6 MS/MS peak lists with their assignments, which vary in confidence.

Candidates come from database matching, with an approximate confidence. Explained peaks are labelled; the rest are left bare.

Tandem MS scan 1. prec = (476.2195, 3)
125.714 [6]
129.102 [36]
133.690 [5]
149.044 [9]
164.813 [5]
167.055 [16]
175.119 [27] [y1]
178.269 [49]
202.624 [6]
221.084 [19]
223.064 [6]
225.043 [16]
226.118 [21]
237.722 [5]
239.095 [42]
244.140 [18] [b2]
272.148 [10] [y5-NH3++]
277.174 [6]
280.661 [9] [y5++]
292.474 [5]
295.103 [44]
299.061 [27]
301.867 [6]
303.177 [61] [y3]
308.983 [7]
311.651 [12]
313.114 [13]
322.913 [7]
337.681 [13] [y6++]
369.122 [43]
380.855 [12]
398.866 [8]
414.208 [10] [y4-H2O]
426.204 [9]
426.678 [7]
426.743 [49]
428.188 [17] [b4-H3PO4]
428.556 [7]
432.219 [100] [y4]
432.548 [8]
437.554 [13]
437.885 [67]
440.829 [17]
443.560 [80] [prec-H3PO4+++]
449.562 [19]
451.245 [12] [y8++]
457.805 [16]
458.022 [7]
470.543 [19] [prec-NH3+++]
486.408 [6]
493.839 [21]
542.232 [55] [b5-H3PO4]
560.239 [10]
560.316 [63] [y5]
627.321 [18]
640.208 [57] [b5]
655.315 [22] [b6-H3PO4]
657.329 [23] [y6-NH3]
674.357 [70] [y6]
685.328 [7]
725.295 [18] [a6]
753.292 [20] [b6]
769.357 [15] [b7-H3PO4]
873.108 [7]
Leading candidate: RSS[Phospho]DNINKEGAR
Probability correct: 0.85
Next best: RS[Phospho]SDNINKEGAR (0.15)
These differ only in where the modification sits.
Bonds covered: 8 of 11

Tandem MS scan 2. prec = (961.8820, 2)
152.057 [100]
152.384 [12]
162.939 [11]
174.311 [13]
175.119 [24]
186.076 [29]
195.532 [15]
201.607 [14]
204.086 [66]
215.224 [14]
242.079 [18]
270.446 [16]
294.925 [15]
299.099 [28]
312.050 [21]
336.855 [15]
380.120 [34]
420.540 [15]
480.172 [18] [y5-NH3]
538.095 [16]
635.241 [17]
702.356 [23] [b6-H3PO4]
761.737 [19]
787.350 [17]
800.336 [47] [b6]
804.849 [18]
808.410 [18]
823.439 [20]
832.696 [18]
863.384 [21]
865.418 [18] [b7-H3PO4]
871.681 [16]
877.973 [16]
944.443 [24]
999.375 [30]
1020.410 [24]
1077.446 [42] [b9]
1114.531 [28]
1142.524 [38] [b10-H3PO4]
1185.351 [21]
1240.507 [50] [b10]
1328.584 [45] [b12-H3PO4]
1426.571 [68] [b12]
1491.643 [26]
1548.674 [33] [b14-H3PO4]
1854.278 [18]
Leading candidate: RLSS[Phospho]FEYGGYGEYGNGS
Probability correct: 0.55
Next best: RLS[Phospho]SFEYGGYGEYGNGS (0.40)
These differ only in where the modification sits.

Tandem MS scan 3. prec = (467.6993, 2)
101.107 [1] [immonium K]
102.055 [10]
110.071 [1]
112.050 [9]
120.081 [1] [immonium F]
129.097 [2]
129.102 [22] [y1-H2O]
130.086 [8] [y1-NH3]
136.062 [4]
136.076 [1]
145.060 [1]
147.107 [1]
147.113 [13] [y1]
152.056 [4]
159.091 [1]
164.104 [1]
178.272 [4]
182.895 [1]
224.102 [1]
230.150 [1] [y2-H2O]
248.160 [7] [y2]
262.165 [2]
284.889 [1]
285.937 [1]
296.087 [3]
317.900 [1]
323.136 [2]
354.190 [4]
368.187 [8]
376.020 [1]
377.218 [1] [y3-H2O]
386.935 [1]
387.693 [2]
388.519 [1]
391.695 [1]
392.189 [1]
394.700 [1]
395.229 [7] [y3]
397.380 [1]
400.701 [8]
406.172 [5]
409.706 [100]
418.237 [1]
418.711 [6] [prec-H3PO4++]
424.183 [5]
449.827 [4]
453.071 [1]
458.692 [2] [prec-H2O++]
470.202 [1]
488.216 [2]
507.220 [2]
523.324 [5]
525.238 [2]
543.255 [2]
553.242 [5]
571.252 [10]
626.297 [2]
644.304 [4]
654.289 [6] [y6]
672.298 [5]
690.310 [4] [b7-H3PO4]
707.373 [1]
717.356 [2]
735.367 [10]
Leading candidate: LS[Phospho]GSDFTK
Probability correct: 0.95
Bonds covered: 4 of 7

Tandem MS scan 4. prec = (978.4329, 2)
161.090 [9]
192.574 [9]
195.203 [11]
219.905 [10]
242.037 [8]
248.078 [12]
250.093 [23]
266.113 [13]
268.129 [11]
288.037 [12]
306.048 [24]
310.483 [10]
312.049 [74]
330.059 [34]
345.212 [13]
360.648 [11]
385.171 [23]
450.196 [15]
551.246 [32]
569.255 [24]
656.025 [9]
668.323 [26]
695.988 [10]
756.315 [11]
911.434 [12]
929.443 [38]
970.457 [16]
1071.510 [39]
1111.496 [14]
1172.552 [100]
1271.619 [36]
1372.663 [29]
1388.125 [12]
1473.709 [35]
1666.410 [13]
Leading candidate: unknown

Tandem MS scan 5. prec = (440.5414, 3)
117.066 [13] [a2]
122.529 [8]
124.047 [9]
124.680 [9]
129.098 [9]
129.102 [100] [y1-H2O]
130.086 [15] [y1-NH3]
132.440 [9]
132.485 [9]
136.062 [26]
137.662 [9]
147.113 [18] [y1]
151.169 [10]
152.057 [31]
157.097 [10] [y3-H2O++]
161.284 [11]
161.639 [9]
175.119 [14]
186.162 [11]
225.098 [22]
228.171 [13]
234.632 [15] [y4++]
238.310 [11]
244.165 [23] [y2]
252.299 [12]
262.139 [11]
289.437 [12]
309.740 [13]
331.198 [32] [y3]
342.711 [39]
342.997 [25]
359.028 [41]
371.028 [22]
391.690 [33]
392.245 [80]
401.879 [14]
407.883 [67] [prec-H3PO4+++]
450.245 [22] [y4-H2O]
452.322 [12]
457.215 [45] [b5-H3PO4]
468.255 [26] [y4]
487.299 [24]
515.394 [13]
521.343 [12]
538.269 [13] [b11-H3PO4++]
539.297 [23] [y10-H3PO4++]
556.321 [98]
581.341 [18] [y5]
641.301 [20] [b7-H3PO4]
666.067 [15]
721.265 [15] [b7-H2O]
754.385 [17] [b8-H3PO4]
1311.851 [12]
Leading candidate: GSSRS[Phospho]PSLHSPK
Probability correct: 0.85
Next best: GSS[Phospho]RSPSLHSPK (0.10)
These differ only in where the modification sits.
Bonds covered: 5 of 11

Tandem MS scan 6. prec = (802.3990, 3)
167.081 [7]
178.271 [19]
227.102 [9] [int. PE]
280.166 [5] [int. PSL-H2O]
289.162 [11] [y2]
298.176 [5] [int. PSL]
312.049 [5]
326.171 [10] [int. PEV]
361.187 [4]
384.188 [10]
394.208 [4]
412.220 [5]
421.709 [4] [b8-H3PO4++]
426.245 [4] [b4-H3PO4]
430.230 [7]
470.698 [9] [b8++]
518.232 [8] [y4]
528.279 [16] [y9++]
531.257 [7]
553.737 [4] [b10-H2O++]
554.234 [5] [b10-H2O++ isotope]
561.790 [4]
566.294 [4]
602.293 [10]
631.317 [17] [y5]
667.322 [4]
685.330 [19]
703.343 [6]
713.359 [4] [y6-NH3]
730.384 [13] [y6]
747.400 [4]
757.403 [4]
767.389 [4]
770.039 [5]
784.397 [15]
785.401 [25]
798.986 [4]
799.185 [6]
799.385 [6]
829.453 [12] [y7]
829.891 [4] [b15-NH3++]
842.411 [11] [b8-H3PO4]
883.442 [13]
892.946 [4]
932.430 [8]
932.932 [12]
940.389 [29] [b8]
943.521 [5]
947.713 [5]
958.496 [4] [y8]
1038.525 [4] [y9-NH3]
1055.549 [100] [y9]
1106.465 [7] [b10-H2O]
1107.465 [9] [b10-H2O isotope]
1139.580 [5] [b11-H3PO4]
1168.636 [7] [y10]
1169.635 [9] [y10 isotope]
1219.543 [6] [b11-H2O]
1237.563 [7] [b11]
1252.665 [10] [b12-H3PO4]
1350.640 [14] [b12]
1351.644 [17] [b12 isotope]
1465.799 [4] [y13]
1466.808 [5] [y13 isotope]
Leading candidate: RSLS[Phospho]SSNQPSLLPEVVLNDNR
Probability correct: 0.30
Next best: RSLSS[Phospho]SNQPSLLPEVVLNDNR (0.25); RSLSSS[Phospho]NQPSLLPEVVLNDNR (0.25); RS[Phospho]LSSSNQPSLLPEVVLNDNR (0.20)
These differ only in where the modification sits.

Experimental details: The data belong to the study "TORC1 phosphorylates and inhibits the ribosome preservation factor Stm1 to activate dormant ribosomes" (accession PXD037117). Organisms in this study: Saccharomyces cerevisiae and Homo sapiens. The mass spectrometer was Orbitrap Fusion Lumos.